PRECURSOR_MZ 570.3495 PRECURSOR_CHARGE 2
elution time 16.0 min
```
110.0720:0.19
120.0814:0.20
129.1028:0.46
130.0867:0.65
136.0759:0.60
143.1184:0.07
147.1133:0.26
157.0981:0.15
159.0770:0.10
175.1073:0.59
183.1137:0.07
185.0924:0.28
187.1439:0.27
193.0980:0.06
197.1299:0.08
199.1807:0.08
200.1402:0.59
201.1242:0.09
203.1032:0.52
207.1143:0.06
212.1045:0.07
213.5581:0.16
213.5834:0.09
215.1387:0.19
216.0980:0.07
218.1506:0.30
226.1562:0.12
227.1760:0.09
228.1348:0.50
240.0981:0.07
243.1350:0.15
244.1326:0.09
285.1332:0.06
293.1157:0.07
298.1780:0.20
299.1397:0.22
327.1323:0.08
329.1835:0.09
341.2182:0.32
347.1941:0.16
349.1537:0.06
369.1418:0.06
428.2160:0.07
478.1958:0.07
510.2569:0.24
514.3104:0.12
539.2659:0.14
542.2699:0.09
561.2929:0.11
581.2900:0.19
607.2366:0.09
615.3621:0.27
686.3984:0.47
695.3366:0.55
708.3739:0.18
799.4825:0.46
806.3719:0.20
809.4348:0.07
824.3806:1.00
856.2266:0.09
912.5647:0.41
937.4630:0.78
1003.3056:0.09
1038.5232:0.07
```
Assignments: y1 = 147.1133, y5 = 514.3104, y6 = 615.3621, y7 = 686.3984, y8 = 799.4825, y9 = 912.5647, b2 = 228.1348, b3 = 341.2182, y1-H2O = 129.1028, y1-NH3 = 130.0867, y2-H2O = 226.1562, a2 = 200.1402, int. TGG = 216.0980
Candidate: NILLATGGRPK (confidence 0.99)
Mods: none | Theoretical neutral mass: 1138.6822 Da | Mass error: +1.9 ppm | Share of listed intensity explained: 33% | Bonds covered: 6 of 10 | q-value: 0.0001 | Source protein: thioredoxin-disulfide reductase (NADPH) (txnrd2.2, A0AB13A3F5) | Position in protein: 176-186 | Protein's organism: Danio rerio
Probable co-eluting peptide: TTIENAYEAK, charge 2, m/z 570.28; its peaks: b2 = 203.1032, y2 = 218.1506, y3 = 347.1941, y4 = 510.2569, y6 = 695.3366, y7 = 824.3806, y8 = 937.4630

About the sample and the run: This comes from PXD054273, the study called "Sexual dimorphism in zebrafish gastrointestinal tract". This sample is of Danio rerio origin. Recorded for this sample: material: gastrointestinal tract. The digestion used trypsin. Instrument: Q Exactive HF; fragmentation: HCD.